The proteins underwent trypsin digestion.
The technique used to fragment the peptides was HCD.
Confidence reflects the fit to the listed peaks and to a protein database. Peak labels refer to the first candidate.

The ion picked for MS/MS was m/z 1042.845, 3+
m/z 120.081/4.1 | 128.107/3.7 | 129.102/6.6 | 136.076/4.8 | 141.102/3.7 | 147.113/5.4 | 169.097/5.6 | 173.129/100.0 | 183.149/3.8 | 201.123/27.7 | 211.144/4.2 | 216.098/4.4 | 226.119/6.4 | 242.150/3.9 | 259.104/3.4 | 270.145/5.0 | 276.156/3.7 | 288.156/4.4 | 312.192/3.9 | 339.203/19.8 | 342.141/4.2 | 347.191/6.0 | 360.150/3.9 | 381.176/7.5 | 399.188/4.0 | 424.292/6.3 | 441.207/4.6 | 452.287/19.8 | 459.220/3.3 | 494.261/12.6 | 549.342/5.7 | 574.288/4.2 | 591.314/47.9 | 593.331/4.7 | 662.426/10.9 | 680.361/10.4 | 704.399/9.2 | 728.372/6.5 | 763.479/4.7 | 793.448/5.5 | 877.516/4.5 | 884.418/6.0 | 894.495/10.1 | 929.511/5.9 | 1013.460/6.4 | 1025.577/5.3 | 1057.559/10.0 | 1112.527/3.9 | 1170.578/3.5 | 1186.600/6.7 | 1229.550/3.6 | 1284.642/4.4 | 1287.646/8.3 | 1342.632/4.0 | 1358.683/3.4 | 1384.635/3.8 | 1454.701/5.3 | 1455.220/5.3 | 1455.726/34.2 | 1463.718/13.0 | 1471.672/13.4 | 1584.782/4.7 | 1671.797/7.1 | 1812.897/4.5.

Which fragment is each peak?
173.13 is a2 | 1455.73 is y13 | 201.12 is b2 | 1463.72 is y26++ | 494.26 is y4 | 680.36 is y6 | 894.50 is y8 | 1057.56 is y9 | 1287.65 is y11 | 1671.80 is b15 | 1186.60 is y10 | 129.10 is y1-H2O | 728.37 is y13++ | 347.19 is y3 | 169.10 is PA internal | 793.45 is y7 | 147.11 is y1 | 1454.70 is y26-H2O++ | 270.15 is b3-H2O | 136.08 is Imm-Y | 1584.78 is y14 | 593.33 is y5 | 441.21 is b5-H2O | 1812.90 is y16 | 288.16 is b3 | 216.10 is NT internal | 120.08 is Imm-F | 399.19 is EPAT internal | 360.15 is SGNT internal | 141.10 is PA-CO internal | 276.16 is y2 | 1358.68 is y12 | 259.10 is SGN internal | 459.22 is b5

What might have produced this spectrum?
1. TVSGNTVEFELHDLEPATEYTLSVFAEK, 99%

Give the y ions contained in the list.
y1, y2, y3, y4, y5, y6, y7, y8, y9, y10, y11, y12, y13, y14, y16 and y26.

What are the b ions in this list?
b2, b3, b5 and b15.

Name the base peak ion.
m/z 173.129, ion a2, the first 2 residues (TV), charge 1+, minus CO.

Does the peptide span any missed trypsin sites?
None present.